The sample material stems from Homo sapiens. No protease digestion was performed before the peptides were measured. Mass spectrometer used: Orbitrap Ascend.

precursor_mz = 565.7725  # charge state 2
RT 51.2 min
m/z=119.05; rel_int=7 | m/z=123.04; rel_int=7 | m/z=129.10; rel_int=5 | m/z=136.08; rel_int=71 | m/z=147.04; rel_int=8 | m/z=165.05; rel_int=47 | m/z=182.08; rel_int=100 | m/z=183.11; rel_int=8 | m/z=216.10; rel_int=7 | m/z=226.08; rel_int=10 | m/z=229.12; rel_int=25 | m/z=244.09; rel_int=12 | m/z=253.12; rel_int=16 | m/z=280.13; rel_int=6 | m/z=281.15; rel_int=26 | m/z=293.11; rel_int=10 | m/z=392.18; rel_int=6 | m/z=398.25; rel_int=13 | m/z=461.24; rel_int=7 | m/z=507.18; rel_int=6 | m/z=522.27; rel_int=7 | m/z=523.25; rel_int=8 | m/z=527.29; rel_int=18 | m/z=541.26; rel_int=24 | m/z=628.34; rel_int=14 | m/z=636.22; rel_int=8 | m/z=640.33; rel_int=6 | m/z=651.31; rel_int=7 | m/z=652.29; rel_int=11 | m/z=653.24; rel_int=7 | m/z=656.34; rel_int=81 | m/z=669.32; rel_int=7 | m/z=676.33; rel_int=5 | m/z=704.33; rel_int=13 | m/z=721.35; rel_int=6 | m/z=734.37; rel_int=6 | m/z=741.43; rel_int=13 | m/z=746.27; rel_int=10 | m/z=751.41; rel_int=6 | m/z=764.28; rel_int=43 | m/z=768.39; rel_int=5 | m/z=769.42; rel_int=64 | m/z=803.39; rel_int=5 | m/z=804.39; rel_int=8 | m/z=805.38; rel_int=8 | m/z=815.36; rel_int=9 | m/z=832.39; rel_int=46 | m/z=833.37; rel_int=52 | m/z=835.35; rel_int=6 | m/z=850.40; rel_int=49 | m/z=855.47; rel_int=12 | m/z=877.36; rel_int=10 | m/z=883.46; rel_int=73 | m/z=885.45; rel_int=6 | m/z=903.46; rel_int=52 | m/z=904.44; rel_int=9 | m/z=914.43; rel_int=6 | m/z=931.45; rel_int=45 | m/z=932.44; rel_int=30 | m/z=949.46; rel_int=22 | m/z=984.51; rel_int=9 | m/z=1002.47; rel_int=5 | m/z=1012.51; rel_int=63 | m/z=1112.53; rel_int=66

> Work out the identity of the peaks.
| m/z | ion |
|---|---|
| 182.08 | y1 |
| 281.15 | y2 |
| 1002.47 | y8 |
| 216.10 | b2 |
| 721.35 | b6 |
| 850.40 | b7 |
| 949.46 | b8 |
| 392.18 | y3-H2O |
| 541.26 | b5-NH3 |
| 704.33 | b6-NH3 |
| 832.39 | b7-H2O |
| 833.37 | b7-NH3 |
| 931.45 | b8-H2O |
| 932.44 | b8-NH3 |
| 136.08 | immonium Y |

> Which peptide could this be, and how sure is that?
* QSDKVYEVY, 0.99

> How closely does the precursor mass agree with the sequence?
m/z (calc) = 565.7719; error = +1.1 ppm.

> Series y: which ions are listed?
y1, y2 and y8.